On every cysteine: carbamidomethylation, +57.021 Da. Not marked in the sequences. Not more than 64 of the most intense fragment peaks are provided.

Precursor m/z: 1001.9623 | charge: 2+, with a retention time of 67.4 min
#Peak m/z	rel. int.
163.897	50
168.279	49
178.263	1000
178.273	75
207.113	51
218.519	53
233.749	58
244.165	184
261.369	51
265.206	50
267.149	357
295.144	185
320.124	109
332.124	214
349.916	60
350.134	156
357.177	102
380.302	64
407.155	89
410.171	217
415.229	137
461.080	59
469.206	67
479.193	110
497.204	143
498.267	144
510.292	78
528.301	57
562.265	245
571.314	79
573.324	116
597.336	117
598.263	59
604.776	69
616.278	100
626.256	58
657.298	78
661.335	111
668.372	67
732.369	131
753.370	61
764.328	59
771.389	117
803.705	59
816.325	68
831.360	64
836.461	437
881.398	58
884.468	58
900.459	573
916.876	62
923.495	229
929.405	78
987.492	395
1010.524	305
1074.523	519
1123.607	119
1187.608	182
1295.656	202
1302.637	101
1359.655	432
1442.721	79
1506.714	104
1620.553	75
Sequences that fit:
1. FFDSFGDLSSPAAVM[Oxidation]GNPK (99%)
Precursor mass error: -2.1 ppm
Bond coverage: 14 of 18
Observed mass: 2001.910 Da
Order taken from the database: P11-A12, G16-N17, P18-K19
Peak labels: 244.165 = y2; 267.149 = a2; 295.144 = b2; 320.124 = int(FGD); 332.124 = int(FDS-H2O); 350.134 = int(FDS); 407.155 = int(DSFG); 410.171 = b3; 415.229 = y4; 469.206 = a4; 479.193 = b4-H2O; 497.204 = b4; 498.267 = y5-CH4SO; 562.265 = y5; 597.336 = y6-CH4SO; 626.256 = b5-H2O; 661.335 = y6; 668.372 = y7-CH4SO; 732.369 = y7; 816.325 = b7; 836.461 = y9-CH4SO; 900.459 = y9; 923.495 = y10-CH4SO; 929.405 = b8; 987.492 = y10; 1010.524 = y11-CH4SO; 1074.523 = y11; 1123.607 = y12-CH4SO; 1187.608 = y12; 1295.656 = y14-CH4SO; 1302.637 = y13; 1359.655 = y14; 1442.721 = y15-CH4SO; 1506.714 = y15

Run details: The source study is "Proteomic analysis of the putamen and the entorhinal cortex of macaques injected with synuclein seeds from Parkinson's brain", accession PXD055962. Conditions of this sample: organism: Papio (baboon). The enzyme used for digestion was trypsin. Acquired on Orbitrap Fusion Lumos with HCD.